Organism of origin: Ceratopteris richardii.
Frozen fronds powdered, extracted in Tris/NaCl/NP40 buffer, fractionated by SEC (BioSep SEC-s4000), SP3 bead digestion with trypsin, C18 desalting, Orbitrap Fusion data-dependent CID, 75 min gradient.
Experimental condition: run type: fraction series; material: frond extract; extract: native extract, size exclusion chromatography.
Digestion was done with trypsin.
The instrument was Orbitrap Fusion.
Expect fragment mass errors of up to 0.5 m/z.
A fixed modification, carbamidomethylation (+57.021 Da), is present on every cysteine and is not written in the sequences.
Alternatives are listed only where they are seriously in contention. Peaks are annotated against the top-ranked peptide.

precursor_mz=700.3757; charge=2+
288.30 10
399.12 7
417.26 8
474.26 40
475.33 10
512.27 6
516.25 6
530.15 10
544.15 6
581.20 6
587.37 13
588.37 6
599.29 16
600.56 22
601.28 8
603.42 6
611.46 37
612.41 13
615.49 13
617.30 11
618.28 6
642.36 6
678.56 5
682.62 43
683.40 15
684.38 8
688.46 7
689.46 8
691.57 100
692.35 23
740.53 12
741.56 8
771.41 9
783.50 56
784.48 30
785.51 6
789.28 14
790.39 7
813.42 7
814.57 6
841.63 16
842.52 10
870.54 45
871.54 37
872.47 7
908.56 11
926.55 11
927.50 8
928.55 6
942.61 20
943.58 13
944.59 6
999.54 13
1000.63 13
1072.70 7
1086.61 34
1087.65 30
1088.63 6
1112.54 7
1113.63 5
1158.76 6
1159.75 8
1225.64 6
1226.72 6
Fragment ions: 288.30 y2+, 417.26 y3+, 474.26 y4+, 587.37 y5+, 783.50 y7+, 870.54 y8+, 999.54 y9+, 1086.61 y10+, 600.56 y11++, 530.15 b5+, 617.30 b6+, 813.42 b8+, 926.55 b9+, 1112.54 b11+, 1225.64 b12+, 512.27 b5-H2O+, 599.29 b6-H2O+, 908.56 b9-H2O+, 691.57 precursor-H2O++, 475.33 y4+ M+1, 588.37 y5+ M+1, 784.48 y7+ M+1, 927.50 b9+ M+1, 1113.63 b11+ M+1
Peptide call: EAISESPVIGEIR
Match probability: 99%
Other candidates: nothing close
Modified residues: none
Formula: C60H102N16O22
Monoisotopic mass: 1398.7355 Da
Share of listed intensity explained: 51%
Bonds covered: 10 of 12
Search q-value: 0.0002
From protein: Uncharacterized protein (KP509_33G063300, A0A8T2QRW4)
Residues: 71-83
Observed mass: 1398.737 Da
Order taken from the database: E1-A2, P7-V8